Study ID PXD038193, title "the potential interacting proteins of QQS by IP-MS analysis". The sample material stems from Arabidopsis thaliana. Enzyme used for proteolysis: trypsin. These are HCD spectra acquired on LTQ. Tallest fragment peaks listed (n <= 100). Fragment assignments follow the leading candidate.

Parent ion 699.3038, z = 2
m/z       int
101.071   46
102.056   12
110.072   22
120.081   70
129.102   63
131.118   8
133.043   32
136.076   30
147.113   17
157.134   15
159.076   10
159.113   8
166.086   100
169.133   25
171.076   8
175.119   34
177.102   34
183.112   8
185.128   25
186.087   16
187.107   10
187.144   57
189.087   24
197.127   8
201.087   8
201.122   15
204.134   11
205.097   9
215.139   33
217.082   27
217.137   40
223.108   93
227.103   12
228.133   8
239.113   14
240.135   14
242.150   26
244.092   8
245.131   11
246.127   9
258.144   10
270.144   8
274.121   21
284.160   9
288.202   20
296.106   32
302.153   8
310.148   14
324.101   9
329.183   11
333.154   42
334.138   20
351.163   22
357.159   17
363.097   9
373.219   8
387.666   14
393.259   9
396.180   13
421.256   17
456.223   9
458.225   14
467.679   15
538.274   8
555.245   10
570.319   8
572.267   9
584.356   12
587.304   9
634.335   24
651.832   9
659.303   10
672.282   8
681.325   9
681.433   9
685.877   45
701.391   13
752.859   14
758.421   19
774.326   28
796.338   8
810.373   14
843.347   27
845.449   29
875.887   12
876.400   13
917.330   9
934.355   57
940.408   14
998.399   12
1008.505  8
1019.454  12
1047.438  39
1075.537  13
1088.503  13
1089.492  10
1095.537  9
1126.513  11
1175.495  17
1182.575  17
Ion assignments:
y1 +F: 166.086
y2 +G: 223.108
y3 +Q: 351.163
b2 +KE: 258.144
b3 +A: 329.183
b4 +E: 458.225
b5 +N: 572.267
b6 +S: 659.303
b7 +D: 774.326
b7^2: 387.666
b8 +C(cam): 934.355
b8^2: 467.679
b9 +L: 1047.438
b10 +Q: 1175.495
y2-18: 205.097
y3-18: 333.154
y3-17: 334.138
b2-18: 240.135
b5-17: 555.245
b8-17: 917.330
internal-SDC(cam): 363.097
Imm-Q: 101.071
Imm-E: 102.056
Imm-F: 120.081
Imm-C(cam): 133.043
Putative IDs:
  KEAENSDC(cam)LQGF, 0.99
Molecular formula: C57H88N16O23S
Monoisotopic mass: 1396.5929 Da
Precursor mass error: +0.1 ppm
Intensity explained: 36%
Cleavages seen: 10 of 11
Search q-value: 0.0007
Precursor neutral mass: 1396.593 Da
Cleavage: one end was not made by the enzyme